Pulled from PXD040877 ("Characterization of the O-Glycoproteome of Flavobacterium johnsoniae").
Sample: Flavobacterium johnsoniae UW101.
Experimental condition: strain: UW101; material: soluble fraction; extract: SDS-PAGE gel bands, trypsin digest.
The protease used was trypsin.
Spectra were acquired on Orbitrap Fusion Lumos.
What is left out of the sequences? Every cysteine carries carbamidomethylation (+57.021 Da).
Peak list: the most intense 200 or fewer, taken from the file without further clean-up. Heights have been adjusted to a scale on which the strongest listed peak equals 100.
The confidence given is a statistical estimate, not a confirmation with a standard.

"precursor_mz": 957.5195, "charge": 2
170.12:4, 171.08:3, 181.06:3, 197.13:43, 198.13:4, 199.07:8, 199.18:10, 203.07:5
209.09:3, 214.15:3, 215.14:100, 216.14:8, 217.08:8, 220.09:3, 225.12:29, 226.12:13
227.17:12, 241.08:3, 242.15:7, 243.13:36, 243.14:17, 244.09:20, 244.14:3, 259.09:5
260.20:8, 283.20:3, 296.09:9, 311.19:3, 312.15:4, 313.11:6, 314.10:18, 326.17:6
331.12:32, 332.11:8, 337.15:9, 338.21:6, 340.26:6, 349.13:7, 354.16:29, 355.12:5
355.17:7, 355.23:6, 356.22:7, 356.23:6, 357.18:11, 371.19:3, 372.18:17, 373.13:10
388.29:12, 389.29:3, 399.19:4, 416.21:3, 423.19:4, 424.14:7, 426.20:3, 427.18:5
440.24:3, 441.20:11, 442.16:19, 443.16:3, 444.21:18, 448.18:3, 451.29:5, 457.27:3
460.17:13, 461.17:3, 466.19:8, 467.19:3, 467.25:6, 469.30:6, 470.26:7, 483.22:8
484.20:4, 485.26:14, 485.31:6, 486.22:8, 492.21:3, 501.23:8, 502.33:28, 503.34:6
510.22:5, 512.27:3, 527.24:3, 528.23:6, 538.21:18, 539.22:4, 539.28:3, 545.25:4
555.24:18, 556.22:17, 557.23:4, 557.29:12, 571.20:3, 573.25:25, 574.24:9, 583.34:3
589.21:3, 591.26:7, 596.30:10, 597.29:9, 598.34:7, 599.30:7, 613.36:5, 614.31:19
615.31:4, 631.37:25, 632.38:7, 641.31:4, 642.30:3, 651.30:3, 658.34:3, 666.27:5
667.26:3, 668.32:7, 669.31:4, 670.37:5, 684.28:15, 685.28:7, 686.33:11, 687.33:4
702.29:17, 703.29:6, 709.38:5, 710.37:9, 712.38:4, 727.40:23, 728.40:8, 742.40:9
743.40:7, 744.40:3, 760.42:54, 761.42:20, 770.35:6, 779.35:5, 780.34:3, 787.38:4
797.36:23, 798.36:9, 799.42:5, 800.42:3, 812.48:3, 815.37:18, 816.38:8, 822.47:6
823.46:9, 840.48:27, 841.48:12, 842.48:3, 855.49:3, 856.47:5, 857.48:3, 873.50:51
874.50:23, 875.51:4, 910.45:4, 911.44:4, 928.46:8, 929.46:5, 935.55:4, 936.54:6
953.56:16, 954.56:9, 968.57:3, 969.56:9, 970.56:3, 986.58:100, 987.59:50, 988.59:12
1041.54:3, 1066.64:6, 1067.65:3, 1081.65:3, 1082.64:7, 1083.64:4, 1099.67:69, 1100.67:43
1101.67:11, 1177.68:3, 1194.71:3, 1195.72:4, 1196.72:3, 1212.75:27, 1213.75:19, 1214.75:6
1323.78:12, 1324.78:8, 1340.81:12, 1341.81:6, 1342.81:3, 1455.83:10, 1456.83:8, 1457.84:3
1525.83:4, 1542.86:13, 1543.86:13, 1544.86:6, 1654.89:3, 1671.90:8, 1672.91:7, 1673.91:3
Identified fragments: 260.20 y(2) +IK, 388.29 y(3) +K, 502.33 y(4) +N, 631.37 y(5) +E, 760.42 y(6) +E, 873.50 y(7) +I, 986.58 y(8) +L, 1099.67 y(9) +I, 1212.75 y(10) +L, 1340.81 y(11) +Q, 1455.83 y(12) +D, 1542.86 y(13) +S, 1671.90 y(14) +E, 243.13 b(2) +EI, 372.18 b(3) +E, 574.24 b(5) +SD, 702.29 b(6) +Q, 815.37 b(7) +L, 928.46 b(8) +I, 1041.54 b(9) +L, 485.31 y(4)-17, 613.36 y(5)-18, 742.40 y(6)-18, 855.49 y(7)-18, 856.47 y(7)-17, 968.57 y(8)-18, 969.56 y(8)-17, 1081.65 y(9)-18, 1082.64 y(9)-17, 1195.72 y(10)-17, 1323.78 y(11)-17, 1525.83 y(13)-17, 1654.89 y(14)-17, 225.12 b(2)-18, 354.16 b(3)-18, 441.20 b(4)-18, 556.22 b(5)-18, 684.28 b(6)-18, 797.36 b(7)-18, 910.45 b(8)-18, 215.14 a(2), 787.38 a(7), 199.07 internal ES-18, 199.18 internal LI-28, 203.07 internal SD, 214.15 internal QL-28, 217.08 internal ES, 227.17 internal LI, 241.08 internal EE-18, 242.15 internal QL, 243.14 internal NK, 244.09 internal DQ, 259.09 internal EE, 313.11 internal SDQ-18, 314.10 internal ESD-18, 331.12 internal SDQ, 332.11 internal ESD, 338.21 internal LIE-18, 340.26 internal LIL, 355.12 internal EEN-18, 355.23 internal QLI, 356.22 internal LIE, 356.23 internal NKI, 357.18 internal DQL, 373.13 internal EEN, 444.21 internal SDQL, 460.17 internal ESDQ, 469.30 internal ILIE, 470.26 internal DQLI, 486.22 internal IEEN, 501.23 internal EENK, 216.14 a(2)+i, 244.14 b(2)+i, 355.17 b(3)-18+i, 389.29 y(3)+i, 461.17 internal ESDQ+i, 503.34 y(4)+i, 557.23 b(5)-18+i, 632.38 y(5)+i, 703.29 b(6)+i, 761.42 y(6)+i, 798.36 b(7)-18+i, 816.38 b(7)+i, 857.48 y(7)-17+i, 874.50 y(7)+i, 875.51 y(7)+2i, 929.46 b(8)+i, 970.56 y(8)-17+i, 987.59 y(8)+i, 988.59 y(8)+2i, 1083.64 y(9)-17+i, 1100.67 y(9)+i, 1101.67 y(9)+2i, 1196.72 y(10)-17+i, 1213.75 y(10)+i, 1214.75 y(10)+2i, 1324.78 y(11)-17+i, 1341.81 y(11)+i, 1342.81 y(11)+2i, 1456.83 y(12)+i, 1457.84 y(12)+2i, 1543.86 y(13)+i, 1544.86 y(13)+2i, 1672.91 y(14)+i, 1673.91 y(14)+2i
Match: EIESDQLILIEENKIK (confident, 99%)
Modified residues: none
Precursor mass error: -5.9 ppm
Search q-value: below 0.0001
Neutral mass: 1913.024 Da
Order not fixed by the main ion series: E1-I2, I15-K16